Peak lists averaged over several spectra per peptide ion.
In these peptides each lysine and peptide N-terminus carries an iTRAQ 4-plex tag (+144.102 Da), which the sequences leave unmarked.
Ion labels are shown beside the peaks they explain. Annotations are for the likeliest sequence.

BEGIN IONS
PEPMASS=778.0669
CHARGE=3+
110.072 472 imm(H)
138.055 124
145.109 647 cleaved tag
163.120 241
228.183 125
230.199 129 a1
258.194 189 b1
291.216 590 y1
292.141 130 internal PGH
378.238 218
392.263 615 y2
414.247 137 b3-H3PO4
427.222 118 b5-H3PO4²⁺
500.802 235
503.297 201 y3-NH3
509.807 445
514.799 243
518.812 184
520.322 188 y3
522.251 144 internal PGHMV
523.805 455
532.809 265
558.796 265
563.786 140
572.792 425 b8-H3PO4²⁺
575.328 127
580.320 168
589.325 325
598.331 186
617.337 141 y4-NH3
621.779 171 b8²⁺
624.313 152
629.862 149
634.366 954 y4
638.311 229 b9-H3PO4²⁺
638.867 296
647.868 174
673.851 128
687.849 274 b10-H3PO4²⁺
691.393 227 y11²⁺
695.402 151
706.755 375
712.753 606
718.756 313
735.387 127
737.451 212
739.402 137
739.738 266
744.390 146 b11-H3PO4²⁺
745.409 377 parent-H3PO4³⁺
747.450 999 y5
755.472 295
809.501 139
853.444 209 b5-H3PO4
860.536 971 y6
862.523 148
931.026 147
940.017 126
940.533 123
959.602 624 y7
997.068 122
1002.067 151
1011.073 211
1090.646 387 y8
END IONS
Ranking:
#1 ISS[Phospho]KS[Phospho]PGHMVILNQTK	60%
#2 IS[Phospho]SKS[Phospho]PGHMVILNQTK	30%
#3 IS[Phospho]S[Phospho]KSPGHMVILNQTK	5%
Localization is not certain.
Protein: SAFB-like transcription modulator (Sltm, Q8CH25)
Protein's organism: Mus musculus

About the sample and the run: The sample under study is from Mus musculus. For these spectra the fragmentation method was HCD.